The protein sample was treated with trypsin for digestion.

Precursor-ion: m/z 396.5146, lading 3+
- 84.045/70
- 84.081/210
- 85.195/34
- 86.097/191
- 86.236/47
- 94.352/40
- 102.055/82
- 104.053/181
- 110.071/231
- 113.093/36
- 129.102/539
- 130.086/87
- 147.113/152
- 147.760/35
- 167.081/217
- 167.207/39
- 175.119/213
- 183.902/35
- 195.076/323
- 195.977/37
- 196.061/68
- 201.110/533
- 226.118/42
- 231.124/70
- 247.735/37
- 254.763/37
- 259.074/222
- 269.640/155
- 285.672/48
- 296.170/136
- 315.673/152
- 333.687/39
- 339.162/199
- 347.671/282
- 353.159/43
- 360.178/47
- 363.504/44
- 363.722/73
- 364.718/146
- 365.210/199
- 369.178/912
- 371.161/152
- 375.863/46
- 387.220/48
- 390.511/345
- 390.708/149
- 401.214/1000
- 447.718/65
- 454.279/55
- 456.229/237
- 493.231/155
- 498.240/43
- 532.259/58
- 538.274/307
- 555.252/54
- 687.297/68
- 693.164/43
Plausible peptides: {"EM[+15.9949]MNKHPER": 0.98}
Modified residues: oxidation on M2; Elemental formula: C47H78N16O16S2; Calculated mass: 1186.5223 Da; Precursor error: -0.3 ppm; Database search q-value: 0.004; Precursor neutral mass: 1186.522 Da
Labelled peaks:
84.045 → imm(E-H2O)
84.081 → imm(K-NH3)
102.055 → a1
104.053 → imm(M)
110.071 → imm(H)
175.119 → y1
201.110 → y3^2+
259.074 → b2-H2O
269.640 → y4^2+
333.687 → y5^2+
390.511 → precursor-H2O^3+
390.708 → y6^2+
401.214 → y3
447.718 → y7-NH3^2+
456.229 → y7^2+
538.274 → y4